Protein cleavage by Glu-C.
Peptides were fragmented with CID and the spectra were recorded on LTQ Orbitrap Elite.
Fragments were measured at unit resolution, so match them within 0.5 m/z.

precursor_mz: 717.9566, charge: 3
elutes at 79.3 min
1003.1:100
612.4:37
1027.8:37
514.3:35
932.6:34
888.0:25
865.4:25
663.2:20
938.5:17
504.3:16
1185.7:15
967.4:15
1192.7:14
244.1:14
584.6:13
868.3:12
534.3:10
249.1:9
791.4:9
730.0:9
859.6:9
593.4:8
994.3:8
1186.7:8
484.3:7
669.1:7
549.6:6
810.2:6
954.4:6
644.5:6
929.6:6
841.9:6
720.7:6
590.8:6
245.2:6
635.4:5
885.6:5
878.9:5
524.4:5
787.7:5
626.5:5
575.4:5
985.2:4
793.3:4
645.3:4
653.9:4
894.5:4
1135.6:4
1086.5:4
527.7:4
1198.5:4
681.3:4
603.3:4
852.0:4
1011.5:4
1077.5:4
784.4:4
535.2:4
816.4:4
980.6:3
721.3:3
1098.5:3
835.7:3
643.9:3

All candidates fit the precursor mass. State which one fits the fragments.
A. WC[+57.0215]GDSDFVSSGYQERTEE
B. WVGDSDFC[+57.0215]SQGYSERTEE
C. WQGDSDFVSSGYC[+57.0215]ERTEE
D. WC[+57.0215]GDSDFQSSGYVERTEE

A - WC[+57.0215]GDSDFVSSGYQERTEE.

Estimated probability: 0.99
Assigned peaks:
b9^2+	527.7
y4	534.3
y4 isotope	535.2
y10^2+	593.4
y5	663.2
b12^2+	681.3
b6	721.3
y6	791.4
b7	868.3
b15-H2O^2+	878.9
b15^2+	888.0
b16^2+	938.5
y7	954.4
b8	967.4
b17^2+	1003.1
y8	1011.5
y9	1098.5
y10	1185.7
y10 isotope	1186.7
b11	1198.5